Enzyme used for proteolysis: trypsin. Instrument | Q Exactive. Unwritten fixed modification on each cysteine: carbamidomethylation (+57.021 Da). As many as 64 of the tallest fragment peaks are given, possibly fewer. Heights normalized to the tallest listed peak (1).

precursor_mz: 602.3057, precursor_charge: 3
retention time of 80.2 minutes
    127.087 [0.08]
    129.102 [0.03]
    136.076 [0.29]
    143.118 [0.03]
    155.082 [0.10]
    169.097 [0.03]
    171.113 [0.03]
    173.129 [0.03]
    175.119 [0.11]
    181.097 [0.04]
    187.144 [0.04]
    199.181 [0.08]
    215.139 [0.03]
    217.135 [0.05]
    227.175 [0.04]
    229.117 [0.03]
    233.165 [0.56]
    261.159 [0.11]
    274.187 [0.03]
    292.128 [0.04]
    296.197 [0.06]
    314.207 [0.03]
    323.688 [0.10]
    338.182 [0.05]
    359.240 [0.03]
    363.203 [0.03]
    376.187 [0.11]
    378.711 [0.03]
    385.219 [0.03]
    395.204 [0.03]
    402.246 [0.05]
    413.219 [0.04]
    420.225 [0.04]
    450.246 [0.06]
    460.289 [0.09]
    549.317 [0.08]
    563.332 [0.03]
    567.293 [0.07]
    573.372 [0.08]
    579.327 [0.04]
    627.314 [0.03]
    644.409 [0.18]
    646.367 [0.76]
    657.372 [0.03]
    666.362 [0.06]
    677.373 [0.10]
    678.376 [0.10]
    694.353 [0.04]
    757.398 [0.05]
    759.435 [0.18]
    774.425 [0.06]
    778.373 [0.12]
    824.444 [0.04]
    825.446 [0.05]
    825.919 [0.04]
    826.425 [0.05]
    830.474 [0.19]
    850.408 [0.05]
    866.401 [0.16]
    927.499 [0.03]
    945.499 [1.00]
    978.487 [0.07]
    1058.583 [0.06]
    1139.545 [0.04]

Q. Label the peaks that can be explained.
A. a2 = 127.09; Y immonium = 136.08; b2 = 155.08; y1 = 175.12; y2 = 274.19; y5^2 = 323.69; int. PPPA = 363.20; y3-NH3 = 385.22; y3 = 402.25; int. PPAF = 413.22; b5 = 420.23; y4 = 549.32; b6 = 567.29; int. PPAFVD = 627.31; y5 = 646.37; b7 = 666.36; y6-NH3 = 757.40; y6 = 774.43; y14^2 = 825.92; y14^2 isotope = 826.43; b9-H2O = 850.41; y9 = 1139.55

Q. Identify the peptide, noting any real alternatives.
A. GPPPAFVDSYQPFQVR 99%

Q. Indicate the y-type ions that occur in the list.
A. y1, y2, y3, y4, y5, y6, y9 and y14.

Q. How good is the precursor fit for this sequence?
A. Expected m/z 602.3054; deviation +0.5 ppm.

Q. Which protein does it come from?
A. OmpW family protein (EHO51_14550, A0A3G8M7G7, Methylocystis rosea), residues 307 to 322 (not unique: other genes encoding it, 1).